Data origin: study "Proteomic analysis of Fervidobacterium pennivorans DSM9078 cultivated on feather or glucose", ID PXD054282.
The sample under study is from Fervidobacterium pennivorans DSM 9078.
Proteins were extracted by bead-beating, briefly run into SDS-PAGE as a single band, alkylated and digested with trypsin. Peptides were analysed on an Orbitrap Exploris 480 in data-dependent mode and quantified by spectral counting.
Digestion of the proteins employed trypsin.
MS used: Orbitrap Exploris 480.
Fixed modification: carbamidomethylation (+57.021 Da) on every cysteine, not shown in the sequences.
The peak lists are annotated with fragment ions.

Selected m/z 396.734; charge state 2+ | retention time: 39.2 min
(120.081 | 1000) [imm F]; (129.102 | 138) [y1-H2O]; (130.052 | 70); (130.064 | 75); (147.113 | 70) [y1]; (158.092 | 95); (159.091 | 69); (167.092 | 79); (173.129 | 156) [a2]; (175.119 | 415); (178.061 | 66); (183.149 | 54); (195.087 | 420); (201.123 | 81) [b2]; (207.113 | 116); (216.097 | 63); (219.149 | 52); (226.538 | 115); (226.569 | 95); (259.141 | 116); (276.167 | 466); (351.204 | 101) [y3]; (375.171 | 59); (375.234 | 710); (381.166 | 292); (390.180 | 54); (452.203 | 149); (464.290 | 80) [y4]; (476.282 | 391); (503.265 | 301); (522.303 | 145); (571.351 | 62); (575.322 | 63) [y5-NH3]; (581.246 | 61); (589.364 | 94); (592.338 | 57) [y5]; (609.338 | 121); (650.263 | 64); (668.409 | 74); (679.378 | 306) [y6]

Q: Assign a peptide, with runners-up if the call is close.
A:
- LSQLGFK, probability 99%
Likely also present: GHWAESFVTR, charge 3, m/z 397.20; its peaks: 175.119 y1; 195.087 b2; 276.167 y2; 375.234 y3; 381.166 b3; 452.203 b4; 522.303 y4; 581.246 b5; 609.338 y5